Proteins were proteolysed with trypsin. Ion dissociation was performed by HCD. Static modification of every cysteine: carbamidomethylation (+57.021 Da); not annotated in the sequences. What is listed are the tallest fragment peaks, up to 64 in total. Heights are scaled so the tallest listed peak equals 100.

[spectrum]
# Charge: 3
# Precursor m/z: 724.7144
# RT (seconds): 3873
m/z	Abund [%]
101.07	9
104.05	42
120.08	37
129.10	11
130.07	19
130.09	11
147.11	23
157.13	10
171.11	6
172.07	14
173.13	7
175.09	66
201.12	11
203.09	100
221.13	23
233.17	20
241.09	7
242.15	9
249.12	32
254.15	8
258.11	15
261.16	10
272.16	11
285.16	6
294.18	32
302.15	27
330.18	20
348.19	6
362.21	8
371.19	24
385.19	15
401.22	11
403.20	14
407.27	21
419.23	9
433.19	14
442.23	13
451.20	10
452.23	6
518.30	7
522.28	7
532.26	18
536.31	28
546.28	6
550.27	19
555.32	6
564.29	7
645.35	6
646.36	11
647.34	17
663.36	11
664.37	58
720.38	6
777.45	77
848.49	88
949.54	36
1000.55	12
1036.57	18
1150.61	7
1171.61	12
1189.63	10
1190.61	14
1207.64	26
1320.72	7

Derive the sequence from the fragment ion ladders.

Neutral precursor mass: 2171.121 Da, from m/z 724.7144 at charge 3+.

The y ions, taken from the C-terminus, build up from water plus a proton (19.018):
y1 147.11: +128.09 = K
y2 294.18: +147.07 = F
y3 407.27: +113.09 = L/I
y4 536.31: +129.04 = E
y5 664.37: +128.06 = Q
y6 777.45: +113.08 = L/I
y7 848.49: +71.04 = A
y8 949.54: +101.05 = T
y9 1036.57: +87.03 = S
y10 1150.61: +114.04 = N
y11 1207.64: +57.03 = G
y12 1320.72: +113.08 = L/I
The gap from the last y ion to the whole peptide (MH+) is 851.41, which corresponds to a gap, not read here

From these steps alone: (851.41 Da)LGNSTALQELFK. Leu and Ile weigh the same, so both are written L.

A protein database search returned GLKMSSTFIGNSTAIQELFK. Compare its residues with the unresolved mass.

851.41: GLKMSSTF, 851.421 by calculation
Its calculated mass is 2171.130 Da, and the precursor gives 2171.121.

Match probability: 90%
Labelled peaks: 147.11 -> y1; 294.18 -> y2; 407.27 -> y3; 536.31 -> y4; 664.37 -> y5; 777.45 -> y6; 848.49 -> y7; 949.54 -> y8; 1036.57 -> y9; 1150.61 -> y10; 1207.64 -> y11; 1320.72 -> y12; 171.11 -> b2; 129.10 -> y1-H2O; 130.09 -> y1-NH3; 518.30 -> y4-H2O; 646.36 -> y5-H2O; 647.34 -> y5-NH3; 1189.63 -> y11-H2O; 1190.61 -> y11-NH3; 172.07 -> int. GN; 221.13 -> int. TF-CO; 233.17 -> int. FI-CO; 242.15 -> int. IQ; 249.12 -> int. TF; 258.11 -> int. QE; 261.16 -> int. FI; 285.16 -> int. IGN; 362.21 -> int. TFI; 371.19 -> int. IQE; 419.23 -> int. TFIG; 442.23 -> int. AIQE; 101.07 -> immonium Q; 104.05 -> immonium M; 120.08 -> immonium F